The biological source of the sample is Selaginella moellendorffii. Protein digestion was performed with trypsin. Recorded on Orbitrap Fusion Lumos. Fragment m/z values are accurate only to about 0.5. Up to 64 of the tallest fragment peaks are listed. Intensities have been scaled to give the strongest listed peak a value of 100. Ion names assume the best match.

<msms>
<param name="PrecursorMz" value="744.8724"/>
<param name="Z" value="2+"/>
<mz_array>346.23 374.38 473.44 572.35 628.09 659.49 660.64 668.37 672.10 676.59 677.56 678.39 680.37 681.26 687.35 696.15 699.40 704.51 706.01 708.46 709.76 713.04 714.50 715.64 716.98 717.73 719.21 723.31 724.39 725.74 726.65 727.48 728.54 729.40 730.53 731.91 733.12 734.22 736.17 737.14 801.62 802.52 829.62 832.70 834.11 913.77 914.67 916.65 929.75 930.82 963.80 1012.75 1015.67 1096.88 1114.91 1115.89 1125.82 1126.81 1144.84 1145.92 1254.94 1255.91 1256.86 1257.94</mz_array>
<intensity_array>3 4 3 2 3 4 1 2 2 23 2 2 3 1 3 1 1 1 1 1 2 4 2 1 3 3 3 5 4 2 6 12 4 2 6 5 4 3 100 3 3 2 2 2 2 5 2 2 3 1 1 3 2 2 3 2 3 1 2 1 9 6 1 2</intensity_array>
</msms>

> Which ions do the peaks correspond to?
* 727.48 = y6
* 913.77 = y7 +W
* 1012.75 = y8 +V
* 1125.82 = y9 +I
* 1254.94 = y10 +E
* 628.09 = y10++
* 676.59 = y11++ +P
* 374.38 = y3-NH3
* 346.23 = b3-H2O
* 736.17 = prec-H2O++
* 728.54 = y6 isotope
* 914.67 = y7 isotope
* 1126.81 = y9 isotope
* 1255.91 = y10 isotope

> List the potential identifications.
HPEIVWAQHSER
Chance of being right: 0.95

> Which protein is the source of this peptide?
CS domain-containing protein (SELMODRAFT_186712, D8T9W3), residues 3 to 14 (other genes whose proteins hold it: 1).

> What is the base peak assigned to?
The peak at m/z 736.17 is assigned to prec-H2O++, which represents the whole peptide after loss of water.